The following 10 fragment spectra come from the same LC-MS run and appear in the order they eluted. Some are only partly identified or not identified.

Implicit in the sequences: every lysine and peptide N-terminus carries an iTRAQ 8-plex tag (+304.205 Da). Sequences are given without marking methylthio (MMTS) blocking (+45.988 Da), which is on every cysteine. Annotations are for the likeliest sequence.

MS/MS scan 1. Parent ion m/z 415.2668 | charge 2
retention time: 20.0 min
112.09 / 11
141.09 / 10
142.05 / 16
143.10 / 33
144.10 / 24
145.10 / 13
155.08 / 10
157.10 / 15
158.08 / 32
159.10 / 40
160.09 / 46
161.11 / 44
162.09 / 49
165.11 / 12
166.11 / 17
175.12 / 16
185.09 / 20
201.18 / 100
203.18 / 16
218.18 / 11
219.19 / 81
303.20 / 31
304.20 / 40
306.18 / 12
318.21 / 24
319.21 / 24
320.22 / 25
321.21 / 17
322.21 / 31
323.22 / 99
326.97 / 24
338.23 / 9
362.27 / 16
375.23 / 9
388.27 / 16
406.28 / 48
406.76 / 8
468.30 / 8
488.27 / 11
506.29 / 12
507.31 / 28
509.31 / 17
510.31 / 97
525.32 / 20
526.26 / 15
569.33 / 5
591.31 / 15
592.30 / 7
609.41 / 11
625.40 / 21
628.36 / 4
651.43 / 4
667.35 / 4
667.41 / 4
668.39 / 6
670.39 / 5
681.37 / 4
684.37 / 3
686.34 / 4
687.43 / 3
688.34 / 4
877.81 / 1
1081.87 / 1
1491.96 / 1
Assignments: nothing assigned
What it could be: unassigned

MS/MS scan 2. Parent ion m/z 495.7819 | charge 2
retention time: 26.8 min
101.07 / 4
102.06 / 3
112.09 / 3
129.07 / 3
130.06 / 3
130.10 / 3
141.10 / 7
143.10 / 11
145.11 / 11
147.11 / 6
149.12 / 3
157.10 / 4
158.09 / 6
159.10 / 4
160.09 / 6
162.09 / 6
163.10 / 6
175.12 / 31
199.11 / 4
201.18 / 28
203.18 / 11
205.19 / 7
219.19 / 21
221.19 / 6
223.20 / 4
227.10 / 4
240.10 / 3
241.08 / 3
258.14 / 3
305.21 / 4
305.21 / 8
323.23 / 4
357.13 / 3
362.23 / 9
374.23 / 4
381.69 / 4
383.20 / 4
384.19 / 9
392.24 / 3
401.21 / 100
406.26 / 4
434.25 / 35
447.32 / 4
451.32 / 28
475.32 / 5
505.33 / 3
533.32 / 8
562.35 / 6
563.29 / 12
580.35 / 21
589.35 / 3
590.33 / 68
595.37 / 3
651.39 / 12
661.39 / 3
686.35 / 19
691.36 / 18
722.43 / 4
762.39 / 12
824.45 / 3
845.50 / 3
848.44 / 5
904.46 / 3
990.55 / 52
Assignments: nothing assigned
What it could be: unassigned

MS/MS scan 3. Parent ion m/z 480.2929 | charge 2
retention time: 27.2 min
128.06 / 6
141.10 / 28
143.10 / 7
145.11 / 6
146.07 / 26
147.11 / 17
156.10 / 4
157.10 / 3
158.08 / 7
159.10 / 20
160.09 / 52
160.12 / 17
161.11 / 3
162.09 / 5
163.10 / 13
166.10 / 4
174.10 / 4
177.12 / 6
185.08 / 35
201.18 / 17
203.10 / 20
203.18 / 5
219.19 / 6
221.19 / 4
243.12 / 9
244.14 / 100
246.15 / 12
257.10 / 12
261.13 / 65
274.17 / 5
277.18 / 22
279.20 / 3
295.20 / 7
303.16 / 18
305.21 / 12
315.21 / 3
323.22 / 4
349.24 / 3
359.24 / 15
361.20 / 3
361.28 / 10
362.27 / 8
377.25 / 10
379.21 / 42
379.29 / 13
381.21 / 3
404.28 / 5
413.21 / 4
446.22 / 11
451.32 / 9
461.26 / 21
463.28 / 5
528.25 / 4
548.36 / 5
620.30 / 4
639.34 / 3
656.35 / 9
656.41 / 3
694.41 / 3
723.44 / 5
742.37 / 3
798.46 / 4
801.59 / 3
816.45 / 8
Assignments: nothing assigned
What it could be: no reliable match

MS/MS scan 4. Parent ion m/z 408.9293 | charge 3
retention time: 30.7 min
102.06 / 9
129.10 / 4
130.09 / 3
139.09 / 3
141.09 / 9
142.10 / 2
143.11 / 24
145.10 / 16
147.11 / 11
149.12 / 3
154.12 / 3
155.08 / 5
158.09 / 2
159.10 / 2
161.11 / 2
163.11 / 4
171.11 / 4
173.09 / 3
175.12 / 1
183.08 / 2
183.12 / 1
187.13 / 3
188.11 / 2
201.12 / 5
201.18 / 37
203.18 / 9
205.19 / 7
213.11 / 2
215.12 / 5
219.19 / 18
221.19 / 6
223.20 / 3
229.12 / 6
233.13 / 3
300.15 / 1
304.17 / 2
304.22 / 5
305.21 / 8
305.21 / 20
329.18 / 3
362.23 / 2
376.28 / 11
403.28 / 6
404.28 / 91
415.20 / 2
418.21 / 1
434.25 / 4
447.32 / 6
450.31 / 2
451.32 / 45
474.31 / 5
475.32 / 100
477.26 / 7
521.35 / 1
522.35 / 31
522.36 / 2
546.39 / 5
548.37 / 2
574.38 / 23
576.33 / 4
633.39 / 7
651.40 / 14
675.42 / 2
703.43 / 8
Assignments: nothing assigned
What it could be: unknown

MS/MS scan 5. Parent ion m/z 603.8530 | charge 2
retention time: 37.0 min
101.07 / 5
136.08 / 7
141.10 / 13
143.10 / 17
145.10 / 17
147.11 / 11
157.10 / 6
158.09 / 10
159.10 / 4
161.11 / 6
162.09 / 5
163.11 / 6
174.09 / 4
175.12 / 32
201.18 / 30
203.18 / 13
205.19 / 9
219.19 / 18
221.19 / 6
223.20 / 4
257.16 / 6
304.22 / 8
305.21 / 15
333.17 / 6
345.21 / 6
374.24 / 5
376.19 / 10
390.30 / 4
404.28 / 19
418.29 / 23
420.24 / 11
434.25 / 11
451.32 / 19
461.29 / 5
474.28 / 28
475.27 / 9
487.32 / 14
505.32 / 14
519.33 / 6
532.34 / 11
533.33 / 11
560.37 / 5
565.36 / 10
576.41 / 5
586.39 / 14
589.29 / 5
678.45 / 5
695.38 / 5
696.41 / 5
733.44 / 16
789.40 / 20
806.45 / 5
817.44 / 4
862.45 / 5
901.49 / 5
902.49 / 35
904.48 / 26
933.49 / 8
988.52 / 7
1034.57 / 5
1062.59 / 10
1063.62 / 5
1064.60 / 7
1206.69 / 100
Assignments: nothing assigned
What it could be: no reliable match

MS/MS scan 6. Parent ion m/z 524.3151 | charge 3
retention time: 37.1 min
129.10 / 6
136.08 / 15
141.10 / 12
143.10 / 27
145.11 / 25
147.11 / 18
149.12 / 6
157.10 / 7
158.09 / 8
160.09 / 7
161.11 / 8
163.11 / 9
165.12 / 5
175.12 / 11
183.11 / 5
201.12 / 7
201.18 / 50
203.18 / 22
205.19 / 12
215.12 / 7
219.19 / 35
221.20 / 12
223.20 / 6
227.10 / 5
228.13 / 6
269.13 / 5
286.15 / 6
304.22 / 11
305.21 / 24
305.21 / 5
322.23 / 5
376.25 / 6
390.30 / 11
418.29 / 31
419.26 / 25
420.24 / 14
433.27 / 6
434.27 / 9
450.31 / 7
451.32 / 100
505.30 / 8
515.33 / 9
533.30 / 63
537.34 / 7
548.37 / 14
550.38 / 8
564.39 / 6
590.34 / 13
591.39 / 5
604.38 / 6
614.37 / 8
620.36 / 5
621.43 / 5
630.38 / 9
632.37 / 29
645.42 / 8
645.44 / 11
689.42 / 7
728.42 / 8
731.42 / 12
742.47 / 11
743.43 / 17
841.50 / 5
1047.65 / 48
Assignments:
y1	451.32
b1	418.29
intact tag	305.21
b3	590.34
a1	390.30
y2	550.38
b4	689.42
y3	621.43
What it could be:
- IGDVSSSAVK: more likely than not

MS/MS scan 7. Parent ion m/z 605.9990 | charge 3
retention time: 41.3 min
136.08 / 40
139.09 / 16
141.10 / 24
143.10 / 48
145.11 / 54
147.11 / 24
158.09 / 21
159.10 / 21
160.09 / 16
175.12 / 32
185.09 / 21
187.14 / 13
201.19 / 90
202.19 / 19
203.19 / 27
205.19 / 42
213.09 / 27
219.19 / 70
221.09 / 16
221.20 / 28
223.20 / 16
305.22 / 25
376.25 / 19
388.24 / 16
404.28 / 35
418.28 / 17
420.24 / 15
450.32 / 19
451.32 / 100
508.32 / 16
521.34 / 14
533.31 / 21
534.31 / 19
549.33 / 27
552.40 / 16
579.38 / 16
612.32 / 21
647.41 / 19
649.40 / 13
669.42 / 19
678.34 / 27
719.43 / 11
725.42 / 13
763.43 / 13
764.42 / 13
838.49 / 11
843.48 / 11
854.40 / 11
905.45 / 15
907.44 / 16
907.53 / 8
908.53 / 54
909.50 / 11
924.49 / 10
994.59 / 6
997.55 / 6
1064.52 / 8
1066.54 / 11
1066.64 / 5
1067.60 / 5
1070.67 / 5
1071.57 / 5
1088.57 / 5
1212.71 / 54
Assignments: nothing assigned
What it could be: unidentified

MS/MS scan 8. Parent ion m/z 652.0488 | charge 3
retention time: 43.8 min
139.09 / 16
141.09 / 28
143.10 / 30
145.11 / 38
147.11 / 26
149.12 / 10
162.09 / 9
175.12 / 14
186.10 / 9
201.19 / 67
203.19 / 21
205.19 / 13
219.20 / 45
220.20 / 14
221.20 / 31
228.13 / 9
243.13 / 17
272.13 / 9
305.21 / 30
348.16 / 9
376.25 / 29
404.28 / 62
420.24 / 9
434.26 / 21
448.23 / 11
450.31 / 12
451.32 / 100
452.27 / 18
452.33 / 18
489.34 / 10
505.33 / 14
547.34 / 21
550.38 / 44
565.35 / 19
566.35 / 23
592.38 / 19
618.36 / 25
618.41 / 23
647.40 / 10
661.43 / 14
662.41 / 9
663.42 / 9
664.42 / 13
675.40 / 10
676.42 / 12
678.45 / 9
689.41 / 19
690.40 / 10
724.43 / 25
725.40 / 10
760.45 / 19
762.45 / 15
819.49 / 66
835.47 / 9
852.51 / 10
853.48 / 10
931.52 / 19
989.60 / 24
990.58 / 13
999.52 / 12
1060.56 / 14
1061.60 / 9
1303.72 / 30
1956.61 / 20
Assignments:
y1	451.32
b6	819.49
b1	404.28
intact tag	305.21
y4	724.43
b8	989.60
y2	566.35
b5	762.45
int VAG	228.13
What it could be:
- VSTVAGIGIQGTDK: about even

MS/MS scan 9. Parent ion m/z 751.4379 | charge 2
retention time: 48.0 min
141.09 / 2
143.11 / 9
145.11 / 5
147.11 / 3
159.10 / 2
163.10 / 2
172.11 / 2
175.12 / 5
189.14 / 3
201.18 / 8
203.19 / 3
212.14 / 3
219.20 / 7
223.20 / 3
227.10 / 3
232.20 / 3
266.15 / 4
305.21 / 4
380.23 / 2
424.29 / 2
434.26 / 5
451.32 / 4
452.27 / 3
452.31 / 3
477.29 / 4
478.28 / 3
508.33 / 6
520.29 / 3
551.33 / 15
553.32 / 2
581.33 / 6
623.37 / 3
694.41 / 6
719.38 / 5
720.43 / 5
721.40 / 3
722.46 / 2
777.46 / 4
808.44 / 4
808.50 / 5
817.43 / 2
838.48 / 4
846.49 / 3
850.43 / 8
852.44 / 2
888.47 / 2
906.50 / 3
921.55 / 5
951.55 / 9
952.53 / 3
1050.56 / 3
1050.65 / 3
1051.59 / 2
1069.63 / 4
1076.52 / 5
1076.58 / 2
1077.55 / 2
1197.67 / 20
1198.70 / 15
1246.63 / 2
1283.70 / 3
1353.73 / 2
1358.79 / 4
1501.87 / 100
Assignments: nothing assigned
What it could be: unidentified

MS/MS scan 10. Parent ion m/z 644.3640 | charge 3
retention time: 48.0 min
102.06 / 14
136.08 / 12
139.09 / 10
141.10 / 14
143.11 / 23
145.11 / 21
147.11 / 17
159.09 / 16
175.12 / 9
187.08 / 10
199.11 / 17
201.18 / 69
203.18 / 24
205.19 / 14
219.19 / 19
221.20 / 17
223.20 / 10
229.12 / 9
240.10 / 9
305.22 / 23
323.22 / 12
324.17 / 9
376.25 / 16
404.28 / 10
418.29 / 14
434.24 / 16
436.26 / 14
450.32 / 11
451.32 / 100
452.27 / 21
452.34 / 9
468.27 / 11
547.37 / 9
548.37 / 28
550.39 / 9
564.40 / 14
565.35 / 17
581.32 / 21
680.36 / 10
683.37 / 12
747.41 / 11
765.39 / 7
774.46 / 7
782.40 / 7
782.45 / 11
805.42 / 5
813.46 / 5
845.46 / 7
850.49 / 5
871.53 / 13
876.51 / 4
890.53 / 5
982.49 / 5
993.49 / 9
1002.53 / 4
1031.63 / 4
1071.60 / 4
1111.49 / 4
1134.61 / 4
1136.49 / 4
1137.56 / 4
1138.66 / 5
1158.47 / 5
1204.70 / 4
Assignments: nothing assigned
What it could be: no peptide assigned

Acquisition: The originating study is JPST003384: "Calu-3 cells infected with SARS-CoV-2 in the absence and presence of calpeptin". The material is from Homo sapiens. The digestion used trypsin. What were the spectra measured on? TripleTOF 5600.